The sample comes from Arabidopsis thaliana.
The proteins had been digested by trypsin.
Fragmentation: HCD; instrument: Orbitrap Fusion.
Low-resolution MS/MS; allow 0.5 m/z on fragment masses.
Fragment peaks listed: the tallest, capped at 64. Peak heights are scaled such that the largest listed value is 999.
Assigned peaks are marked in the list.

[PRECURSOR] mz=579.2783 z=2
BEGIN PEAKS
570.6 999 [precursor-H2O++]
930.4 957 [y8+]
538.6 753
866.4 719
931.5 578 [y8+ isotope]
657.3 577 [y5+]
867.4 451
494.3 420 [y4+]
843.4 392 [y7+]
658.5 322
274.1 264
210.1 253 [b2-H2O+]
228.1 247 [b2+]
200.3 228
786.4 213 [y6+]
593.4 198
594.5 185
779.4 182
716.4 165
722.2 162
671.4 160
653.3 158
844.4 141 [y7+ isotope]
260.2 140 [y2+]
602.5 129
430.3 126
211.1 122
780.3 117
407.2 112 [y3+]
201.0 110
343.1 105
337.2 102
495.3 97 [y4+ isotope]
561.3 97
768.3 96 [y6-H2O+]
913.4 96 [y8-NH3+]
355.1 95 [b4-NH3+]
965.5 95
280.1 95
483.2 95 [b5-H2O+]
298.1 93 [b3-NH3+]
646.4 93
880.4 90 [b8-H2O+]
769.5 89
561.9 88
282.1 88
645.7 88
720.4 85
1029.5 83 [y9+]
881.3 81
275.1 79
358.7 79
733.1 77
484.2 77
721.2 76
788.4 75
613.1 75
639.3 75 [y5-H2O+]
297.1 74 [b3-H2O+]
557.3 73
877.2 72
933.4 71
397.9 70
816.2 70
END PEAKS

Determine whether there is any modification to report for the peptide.
Yes, this peptide carries oxidation on M8.

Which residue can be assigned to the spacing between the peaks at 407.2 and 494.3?
Subtraction gives 87.1, which matches the residue mass of serine (S) (87.0).

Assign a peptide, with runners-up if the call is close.
QVSGEYSM(+15.99)IK, probability 0.99

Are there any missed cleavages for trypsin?
There are none.

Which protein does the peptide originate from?
Delta-aminolevulinic acid dehydratase 1, chloroplastic (HEMB1, Q9SFH9), residues 375 to 384 (shared; other genes: 4).